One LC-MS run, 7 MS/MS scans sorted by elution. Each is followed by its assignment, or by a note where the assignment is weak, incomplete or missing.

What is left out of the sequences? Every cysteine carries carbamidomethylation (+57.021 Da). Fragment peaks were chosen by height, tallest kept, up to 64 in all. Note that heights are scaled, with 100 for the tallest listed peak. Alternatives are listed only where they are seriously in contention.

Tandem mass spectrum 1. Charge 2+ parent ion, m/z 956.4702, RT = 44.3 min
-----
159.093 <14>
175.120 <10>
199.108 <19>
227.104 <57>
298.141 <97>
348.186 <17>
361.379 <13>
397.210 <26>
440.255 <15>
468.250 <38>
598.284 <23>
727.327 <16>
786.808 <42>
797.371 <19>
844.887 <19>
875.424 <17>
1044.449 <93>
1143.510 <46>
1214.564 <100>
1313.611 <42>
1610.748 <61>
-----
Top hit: TSIPEAVAVTSEESYNSK
Probability correct: 0.90
Other contenders: n/a
Calculated monoisotopic mass: 1910.9109 Da | Share of listed intensity explained: 79% | Taxon: Dictyostelium discoideum | Peptide ends: one end was not made by the enzyme
Identified fragments: int PE-CO 199.108, int PE 227.104, int PEA 298.141, y3 348.186, int PEAV 397.210, y5 598.284, y6 727.327, y15-NH3++ 797.371, y9 1044.449, y10 1143.510, y11 1214.564, y12 1313.611, y15 1610.748

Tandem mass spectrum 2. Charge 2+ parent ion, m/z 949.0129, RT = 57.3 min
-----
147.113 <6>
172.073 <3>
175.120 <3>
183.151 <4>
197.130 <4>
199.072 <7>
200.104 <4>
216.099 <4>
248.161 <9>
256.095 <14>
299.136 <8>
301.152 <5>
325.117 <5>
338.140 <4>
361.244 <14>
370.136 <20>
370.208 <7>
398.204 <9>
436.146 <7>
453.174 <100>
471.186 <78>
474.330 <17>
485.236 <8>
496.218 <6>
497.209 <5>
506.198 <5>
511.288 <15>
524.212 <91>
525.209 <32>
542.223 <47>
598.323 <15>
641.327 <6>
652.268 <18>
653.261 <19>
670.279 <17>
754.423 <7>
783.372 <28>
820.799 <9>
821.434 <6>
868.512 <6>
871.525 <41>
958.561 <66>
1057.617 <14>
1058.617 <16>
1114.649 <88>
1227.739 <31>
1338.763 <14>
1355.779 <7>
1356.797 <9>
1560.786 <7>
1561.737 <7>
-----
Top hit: TN[-17.0265]GNTAQIGVSPSNVILTK
Probability correct: 0.40
Other contenders: TNGN[-17.0265]TAQIGVSPSNVILTK, probability 0.30
Identified fragments (best match): y1 147.113, int GN 172.073, b2 199.072, int AQ 200.104, int NT 216.099, y2 248.161, b3 256.095, int PSN 299.136, int TAQ 301.152, y3 361.244, b4 370.136, int AQIG 370.208, int PSNV 398.204, b5-H2O 453.174, b5 471.186, y4 474.330, int PSNVI 511.288, b6-H2O 524.212, b6 542.223, b7-H2O 652.268, b7-NH3 653.261, b7 670.279, b8 783.372, y8 871.525, y9 958.561, y10 1057.617, y10 isotope 1058.617, y11 1114.649, y12 1227.739, y13-NH3 1338.763, y13 1355.779

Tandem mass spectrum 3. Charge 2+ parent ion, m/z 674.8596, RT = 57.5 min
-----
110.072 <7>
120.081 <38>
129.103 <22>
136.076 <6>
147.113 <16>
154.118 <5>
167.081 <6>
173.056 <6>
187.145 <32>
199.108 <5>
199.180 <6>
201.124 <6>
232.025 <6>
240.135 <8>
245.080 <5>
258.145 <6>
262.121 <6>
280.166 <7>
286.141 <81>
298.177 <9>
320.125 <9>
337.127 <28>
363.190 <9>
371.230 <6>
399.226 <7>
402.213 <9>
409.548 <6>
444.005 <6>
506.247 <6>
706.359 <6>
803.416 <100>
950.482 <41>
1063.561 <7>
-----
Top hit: GDLLFPSIE[+14.0157]SEK
Probability correct: 0.90
Other contenders: n/a
Calculated monoisotopic mass: 1347.6922 Da | Share of listed intensity explained: 73% | Taxon: Dictyostelium discoideum
Identified fragments: imm(F) 120.081, y1-H2O 129.103, y1 147.113, b2 173.056, int SI 201.124, a3 258.145, int PSI-H2O 280.166, b3 286.141, int PSI 298.177, y3 363.190, a4 371.230, b4 399.226, y7++ 402.213, y4 506.247, y6 706.359, y7 803.416, y8 950.482, y9 1063.561

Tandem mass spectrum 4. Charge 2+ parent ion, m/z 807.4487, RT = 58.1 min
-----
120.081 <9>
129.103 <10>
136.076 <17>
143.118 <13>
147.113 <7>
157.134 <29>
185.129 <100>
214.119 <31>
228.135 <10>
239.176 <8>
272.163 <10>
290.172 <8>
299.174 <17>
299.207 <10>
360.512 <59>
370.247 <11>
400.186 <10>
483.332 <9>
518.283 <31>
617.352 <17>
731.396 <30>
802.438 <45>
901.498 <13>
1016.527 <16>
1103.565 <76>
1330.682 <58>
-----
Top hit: LAVGGLSDVANVDLE[+14.0157]K
Probability correct: 0.90
Other contenders: n/a
Calculated monoisotopic mass: 1612.8672 Da | Share of listed intensity explained: 76% | Taxon: Dictyostelium discoideum
Identified fragments: y1-H2O 129.103, y1 147.113, a2 157.134, b2 185.129, int NV 214.119, int AVG 228.135, y2-H2O 272.163, y2 290.172, int DVAN 400.186, y4 518.283, y5 617.352, y6 731.396, y7 802.438, y8 901.498, y9 1016.527, y10 1103.565, y13 1330.682

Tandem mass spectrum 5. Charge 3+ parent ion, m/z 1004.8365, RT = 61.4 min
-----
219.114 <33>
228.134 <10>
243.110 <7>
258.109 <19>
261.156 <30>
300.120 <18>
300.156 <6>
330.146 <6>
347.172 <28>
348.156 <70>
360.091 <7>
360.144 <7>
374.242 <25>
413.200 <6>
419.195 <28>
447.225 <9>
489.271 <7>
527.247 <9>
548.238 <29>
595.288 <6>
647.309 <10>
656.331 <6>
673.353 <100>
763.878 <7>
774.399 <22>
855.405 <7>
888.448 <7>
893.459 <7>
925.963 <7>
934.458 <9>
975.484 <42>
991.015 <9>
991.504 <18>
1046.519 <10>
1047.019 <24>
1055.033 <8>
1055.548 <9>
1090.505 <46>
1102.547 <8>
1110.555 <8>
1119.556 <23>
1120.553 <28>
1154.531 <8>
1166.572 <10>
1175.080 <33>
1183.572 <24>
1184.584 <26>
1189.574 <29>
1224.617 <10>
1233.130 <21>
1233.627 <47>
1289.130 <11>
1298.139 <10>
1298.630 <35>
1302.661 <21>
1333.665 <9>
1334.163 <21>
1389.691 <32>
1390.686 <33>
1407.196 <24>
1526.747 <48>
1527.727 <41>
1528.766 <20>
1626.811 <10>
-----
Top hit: AQ[+0.9840]FAEVQEQLNQVHSLVDSNTPSDLNK
Probability correct: 0.90
Other contenders: n/a
Calculated monoisotopic mass: 3011.4472 Da | Share of listed intensity explained: 74% | Taxon: Dictyostelium discoideum
Identified fragments: int FA 219.114, int VQ 228.134, int NQ 243.110, int QE 258.109, y2 261.156, int PSD 300.120, int AEV 300.156, b3-H2O 330.146, b3 348.156, y3 374.242, b4 419.195, int FAEV 447.225, y4 489.271, int PSDLN 527.247, b5 548.238, y11++ 595.288, b6 647.309, y6-NH3 656.331, y6 673.353, y14++ 763.878, y7 774.399, y8 888.448, y17-NH3++ 925.963, y17++ 934.458, y9 975.484, y18++ 991.015, y19-NH3++ 1046.519, y19-NH3++ isotope 1047.019, y19++ 1055.033, y10 1090.505, y20-H2O++ 1110.555, y20++ 1119.556, y21-NH3++ 1175.080, y21++ 1183.572, y11 1189.574, y22-NH3++ 1224.617, y22++ 1233.130, y22++ isotope 1233.627, y23-NH3++ 1289.130, y12 1302.661, y13 1389.691, y13 isotope 1390.686, y14 1526.747

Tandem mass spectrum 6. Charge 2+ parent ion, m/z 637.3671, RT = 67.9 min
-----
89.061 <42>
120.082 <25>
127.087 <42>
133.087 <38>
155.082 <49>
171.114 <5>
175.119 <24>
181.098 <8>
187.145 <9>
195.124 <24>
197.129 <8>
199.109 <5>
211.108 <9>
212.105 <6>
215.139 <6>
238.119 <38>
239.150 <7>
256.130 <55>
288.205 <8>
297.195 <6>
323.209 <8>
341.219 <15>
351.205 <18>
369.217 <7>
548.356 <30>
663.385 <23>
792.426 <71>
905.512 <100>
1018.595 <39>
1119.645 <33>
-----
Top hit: unknown

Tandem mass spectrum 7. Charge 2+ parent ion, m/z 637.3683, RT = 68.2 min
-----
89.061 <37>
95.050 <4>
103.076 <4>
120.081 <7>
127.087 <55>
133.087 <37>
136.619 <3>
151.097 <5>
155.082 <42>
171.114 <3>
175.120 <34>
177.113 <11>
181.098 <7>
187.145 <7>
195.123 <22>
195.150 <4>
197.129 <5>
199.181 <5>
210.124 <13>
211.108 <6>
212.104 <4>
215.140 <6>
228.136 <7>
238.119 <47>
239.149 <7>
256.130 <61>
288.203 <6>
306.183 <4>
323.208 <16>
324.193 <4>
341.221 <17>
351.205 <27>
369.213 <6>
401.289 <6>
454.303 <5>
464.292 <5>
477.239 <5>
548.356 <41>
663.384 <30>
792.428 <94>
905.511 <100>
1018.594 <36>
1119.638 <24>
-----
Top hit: unidentified

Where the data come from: The specimen is from Dictyostelium discoideum. Protease for the digest: trypsin. Spectra from Q Exactive, fragmentation method HCD.